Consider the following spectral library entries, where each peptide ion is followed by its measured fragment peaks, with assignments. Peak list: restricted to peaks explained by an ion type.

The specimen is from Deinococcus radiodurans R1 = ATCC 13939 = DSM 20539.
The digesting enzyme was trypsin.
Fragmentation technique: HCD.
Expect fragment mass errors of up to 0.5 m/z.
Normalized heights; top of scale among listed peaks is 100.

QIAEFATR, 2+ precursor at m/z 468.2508
101.12/7 a1+
120.21/25 F immonium
158.16/6 y1-NH3+
175.20/19 y1+
214.24/35 a2+
224.22/9 b2-H2O+
242.18/7 b2+
258.26/3 y2-H2O+
259.23/10 y2-NH3+
276.20/10 y2+
296.24/10 b3-NH3+
313.22/4 b3+
329.28/4 y3-H2O+
330.21/7 y3-NH3+
347.27/26 y3+
425.23/4 b4-NH3+
459.37/46 prec-H2O++
494.40/56 y4+
495.47/5 y4+ M+1
605.40/10 y5-H2O+
623.42/29 y5+
624.40/3 y5+ M+1
694.47/100 y6+
695.35/20 y6+ M+1
807.59/4 y7+
Posterior probability: 0.99

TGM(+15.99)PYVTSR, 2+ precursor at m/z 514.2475
157.21/5 y1-H2O+
159.09/7 b2+
175.13/3 y1+
244.22/3 y2-H2O+
306.16/10 b3+
345.35/3 y3-H2O+
462.36/7 y4+
548.38/5 b5-H2O+
549.45/2 b5-H2O+ M+1
566.42/6 b5+
625.46/7 y5+
647.47/3 b6-H2O+
704.45/3 y6-H2O+
722.52/100 y6+
723.51/17 y6+ M+1
748.56/2 b7-H2O+
749.56/1 b7-H2O+ M+1
Posterior probability: 0.99

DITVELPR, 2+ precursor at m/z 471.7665
175.22/10 y1+
201.20/100 a2+
229.14/16 b2+
255.19/12 y2-NH3+
272.27/14 y2+
312.21/13 b3-H2O+
330.32/14 b3+
385.29/20 y3+
411.24/3 b4-H2O+
429.27/2 b4+
496.46/4 y4-H2O+
514.35/41 y4+
515.29/6 y4+ M+1
613.45/24 y5+
714.56/72 y6+
715.57/9 y6+ M+1
Posterior probability: 0.99

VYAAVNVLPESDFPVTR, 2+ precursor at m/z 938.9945
175.23/3 y1+
235.18/7 a2+
263.18/10 b2+
276.22/2 y2+
334.19/14 b3+
405.26/21 b4+
406.29/2 b4+ M+1
455.40/7 y4-NH3+
472.31/10 y4+
473.33/4 y4+ M+1
476.40/6 a5+
504.55/2 b5+
618.44/10 b6+
619.47/28 y5+
620.55/7 y5+ M+1
689.57/5 a7+
699.57/3 b7-H2O+
700.47/3 b7-NH3+
717.51/10 b7+
718.49/3 b7+ M+1
813.64/3 b8-NH3+
821.60/7 y7+
830.62/10 b8+
831.76/5 b8+ M+1
1029.62/2 y9-H2O+
1047.75/100 y9+
1048.76/32 y9+ M+1
1056.83/2 b10+
1160.76/42 y10+
1161.73/18 y10+ M+1
1259.88/8 y11+
1373.93/28 y12+
1374.93/11 y12+ M+1
Posterior probability: 0.99